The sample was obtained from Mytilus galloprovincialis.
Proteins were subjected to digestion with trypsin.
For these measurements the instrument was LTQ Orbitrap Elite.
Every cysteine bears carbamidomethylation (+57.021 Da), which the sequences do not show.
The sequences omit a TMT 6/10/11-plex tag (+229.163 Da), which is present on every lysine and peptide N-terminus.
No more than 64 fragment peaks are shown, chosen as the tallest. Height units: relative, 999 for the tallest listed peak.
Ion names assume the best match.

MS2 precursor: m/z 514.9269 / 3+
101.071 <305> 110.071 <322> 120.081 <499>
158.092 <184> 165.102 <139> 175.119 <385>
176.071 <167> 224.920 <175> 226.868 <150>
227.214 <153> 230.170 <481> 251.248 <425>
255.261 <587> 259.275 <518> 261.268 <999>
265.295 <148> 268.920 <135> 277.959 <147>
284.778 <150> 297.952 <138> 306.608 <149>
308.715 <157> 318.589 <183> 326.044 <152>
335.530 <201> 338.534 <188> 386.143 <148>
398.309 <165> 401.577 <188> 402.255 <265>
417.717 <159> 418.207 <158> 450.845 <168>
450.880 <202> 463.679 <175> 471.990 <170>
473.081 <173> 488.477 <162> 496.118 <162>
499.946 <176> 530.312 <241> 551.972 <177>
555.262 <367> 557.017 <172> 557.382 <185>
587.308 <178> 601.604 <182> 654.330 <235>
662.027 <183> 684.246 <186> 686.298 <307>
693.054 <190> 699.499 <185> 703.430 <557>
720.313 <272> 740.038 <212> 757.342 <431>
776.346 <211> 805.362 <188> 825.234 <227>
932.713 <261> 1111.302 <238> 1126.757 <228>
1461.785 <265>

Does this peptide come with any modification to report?
No modification to report.

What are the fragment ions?
175.119 -> y1 +R, 418.207 -> y3 +NE, 555.262 -> y4 +H, 686.298 -> y5 +M, 757.342 -> y6 +A, 402.255 -> b2 +AT, 530.312 -> b3 +Q, 158.092 -> y1-17, 101.071 -> imm. Q, 110.071 -> imm. H, 230.170 -> cleaved tag

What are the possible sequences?
ATQQQAMHNER (0.99)

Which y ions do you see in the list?
y1, y3, y4, y5 and y6.

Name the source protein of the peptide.
Bifunctional polynucleotide phosphatase/kinase (MGAL_10B002632, A0A8B6G9I5), residues 549 to 559; number of other genes with the same peptide: 1.

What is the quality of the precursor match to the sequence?
Calculated m/z: 514.9263; error: +1.1 ppm.

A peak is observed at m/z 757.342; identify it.
The peak at m/z 757.342 is assigned to y6, which represents the last 6 residues (AMHNER), charge 1+.